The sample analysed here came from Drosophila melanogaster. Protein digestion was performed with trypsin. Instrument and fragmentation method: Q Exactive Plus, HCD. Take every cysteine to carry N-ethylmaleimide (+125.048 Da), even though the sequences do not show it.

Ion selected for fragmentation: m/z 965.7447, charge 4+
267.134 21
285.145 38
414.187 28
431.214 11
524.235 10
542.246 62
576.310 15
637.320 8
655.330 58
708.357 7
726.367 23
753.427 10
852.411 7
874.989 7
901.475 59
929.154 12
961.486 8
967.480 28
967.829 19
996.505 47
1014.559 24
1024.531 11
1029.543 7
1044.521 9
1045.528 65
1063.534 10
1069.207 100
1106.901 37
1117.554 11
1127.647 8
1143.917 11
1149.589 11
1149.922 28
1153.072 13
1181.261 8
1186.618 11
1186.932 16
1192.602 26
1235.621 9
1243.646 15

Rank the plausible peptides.
1. (+42.01)-LEEQLAFSDWINSNLGHDKDLQHLLPIDSEGKR, probability 85%

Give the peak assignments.
576.310 = y5, 901.475 = y8, 1014.559 = y9, 1127.647 = y10, 753.427 = y13(2+), 874.989 = y15(2+), 1029.543 = y18(2+), 1186.618 = y21(2+), 1243.646 = y22(2+), 929.154 = y24(3+), 996.505 = y26(3+), 1045.528 = y27(3+), 1069.207 = y28(3+), 1106.901 = y29(3+), 1149.589 = y30(3+), 1192.602 = y31(3+), 1235.621 = y32(3+), 285.145 = b2, 414.187 = b3, 542.246 = b4, 655.330 = b5, 726.367 = b6, 267.134 = b2-H2O, 524.235 = b4-H2O, 637.320 = b5-H2O, 708.357 = b6-H2O, 961.486 = precursor-NH3(4+), 1149.922 = y30(3+) isotope

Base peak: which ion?
That peak, m/z 1069.207, is y28(3+): the last 28 residues (AFSDWINSNLGHDKDLQHLLPIDSEGKR), charge 3+.

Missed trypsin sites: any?
The number of missed sites is 2: after K19 and K32.

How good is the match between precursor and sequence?
Using the theoretical m/z of 965.7367, one obtains an error of +8.3 ppm.